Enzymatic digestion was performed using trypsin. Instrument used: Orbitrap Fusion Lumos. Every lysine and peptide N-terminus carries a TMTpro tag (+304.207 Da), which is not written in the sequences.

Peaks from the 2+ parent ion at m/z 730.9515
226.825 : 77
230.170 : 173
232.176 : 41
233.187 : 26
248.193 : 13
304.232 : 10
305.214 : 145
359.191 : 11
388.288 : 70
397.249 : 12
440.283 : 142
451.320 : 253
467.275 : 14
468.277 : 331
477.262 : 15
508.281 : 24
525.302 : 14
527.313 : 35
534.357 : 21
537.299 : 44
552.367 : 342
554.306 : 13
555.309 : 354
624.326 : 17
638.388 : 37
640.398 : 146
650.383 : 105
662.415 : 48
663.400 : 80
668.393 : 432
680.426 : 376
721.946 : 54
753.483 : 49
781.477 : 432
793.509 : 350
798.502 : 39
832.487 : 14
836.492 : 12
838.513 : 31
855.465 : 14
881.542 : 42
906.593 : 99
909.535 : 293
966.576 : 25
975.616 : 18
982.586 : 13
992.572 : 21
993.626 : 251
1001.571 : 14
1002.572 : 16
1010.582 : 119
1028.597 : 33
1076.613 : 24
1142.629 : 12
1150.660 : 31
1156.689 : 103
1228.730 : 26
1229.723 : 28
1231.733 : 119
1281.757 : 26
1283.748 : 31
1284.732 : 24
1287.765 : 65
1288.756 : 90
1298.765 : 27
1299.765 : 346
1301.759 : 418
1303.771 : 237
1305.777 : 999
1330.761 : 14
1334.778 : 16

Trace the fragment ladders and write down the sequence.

The precursor at m/z 730.9515 with charge 2+ has a neutral mass of 1459.888 Da.

From the C-terminus, the y series, with water plus one proton (19.018) as its origin:
y1 451.320: +432.302 = K(+304.21)
y2 552.367: +101.047 = T
y3 680.426: +128.059 = Q
y4 793.509: +113.083 = L/I
y5 906.593: +113.084 = L/I
y6 993.626: +87.033 = S
From the last y ion up to MH+: 467.27 = Y with the terminal +304.21

Here is the b series, read from the N-terminus and starting from a proton (1.007):
b1 468.277: +467.270 = Y with the terminal +304.21
b2 555.309: +87.032 = S
b3 668.393: +113.084 = L/I
b4 781.477: +113.084 = L/I
b5 909.535: +128.058 = Q
b6 1010.582: +101.047 = T
Beyond the last b ion, up to the whole peptide (MH+, less water): 432.30 = K(+304.21)

The spectrum is assigned to YSIIQTK, calculated mass 1459.890 Da. The ladders do not distinguish L from I.

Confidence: 99%
Identified fragments:
- 305.214: whole tag
- 440.283: a1
- 451.320: y1
- 468.277: b1
- 527.313: a2
- 534.357: y2-H2O
- 537.299: b2-H2O
- 552.367: y2
- 555.309: b2
- 640.398: a3
- 650.383: b3-H2O
- 662.415: y3-H2O
- 663.400: y3-NH3
- 668.393: b3
- 680.426: y3
- 721.946: parent-H2O++
- 753.483: a4
- 781.477: b4
- 793.509: y4
- 881.542: a5
- 906.593: y5
- 909.535: b5
- 975.616: y6-H2O
- 982.586: a6
- 992.572: b6-H2O
- 993.626: y6
- 1010.582: b6